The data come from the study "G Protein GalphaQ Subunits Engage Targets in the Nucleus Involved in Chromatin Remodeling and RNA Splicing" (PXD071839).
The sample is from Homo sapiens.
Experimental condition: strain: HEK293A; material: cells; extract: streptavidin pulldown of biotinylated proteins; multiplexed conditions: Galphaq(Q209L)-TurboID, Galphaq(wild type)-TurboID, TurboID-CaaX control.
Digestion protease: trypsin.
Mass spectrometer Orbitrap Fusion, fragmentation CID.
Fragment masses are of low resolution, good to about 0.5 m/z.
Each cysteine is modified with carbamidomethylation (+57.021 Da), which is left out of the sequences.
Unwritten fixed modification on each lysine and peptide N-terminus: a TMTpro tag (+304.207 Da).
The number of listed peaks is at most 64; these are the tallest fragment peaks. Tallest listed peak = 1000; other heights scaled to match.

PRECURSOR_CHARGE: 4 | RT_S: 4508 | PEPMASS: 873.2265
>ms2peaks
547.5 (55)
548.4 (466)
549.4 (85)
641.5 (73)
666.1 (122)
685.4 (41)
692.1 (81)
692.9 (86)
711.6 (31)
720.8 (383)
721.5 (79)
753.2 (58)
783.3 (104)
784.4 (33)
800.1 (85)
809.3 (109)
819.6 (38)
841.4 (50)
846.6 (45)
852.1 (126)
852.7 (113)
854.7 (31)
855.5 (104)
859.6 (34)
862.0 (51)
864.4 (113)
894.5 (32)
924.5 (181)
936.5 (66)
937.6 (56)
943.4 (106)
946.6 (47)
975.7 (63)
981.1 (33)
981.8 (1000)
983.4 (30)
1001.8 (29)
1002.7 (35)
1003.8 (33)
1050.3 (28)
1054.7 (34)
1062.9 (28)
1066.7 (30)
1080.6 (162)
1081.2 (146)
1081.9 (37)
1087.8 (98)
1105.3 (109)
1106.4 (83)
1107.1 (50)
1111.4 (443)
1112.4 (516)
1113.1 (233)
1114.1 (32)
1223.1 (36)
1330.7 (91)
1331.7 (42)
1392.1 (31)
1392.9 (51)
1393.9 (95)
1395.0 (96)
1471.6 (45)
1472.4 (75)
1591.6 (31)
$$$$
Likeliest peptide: AQTDKETSEEKPPAEGSEDPK
Match probability: 0.99
Alternatives: nothing close
Calculated mass: 3488.8629 Da | Matched intensity: 50% | Bond coverage: 10 of 20 | Order not fixed by the main ion series: A1-D4, K5-E6, S8-E9, P12-A14, G16-E18, P20-K21
Ions assigned: {"y2": 548.4, "y2 M+1": 549.4, "b6++": 641.5, "y10++": 666.1, "b7++": 692.1, "b11+++": 720.8, "b9++": 800.1, "b14+++": 809.3, "b10-H2O++": 855.5, "b10++": 864.4, "y17+++": 924.5, "y6": 936.5, "b18+++": 943.4, "y12++": 946.6, "b19+++": 981.8, "y14++": 1054.7, "b11++": 1080.6, "y15++": 1105.3, "y10": 1330.7, "y10 M+1": 1331.7}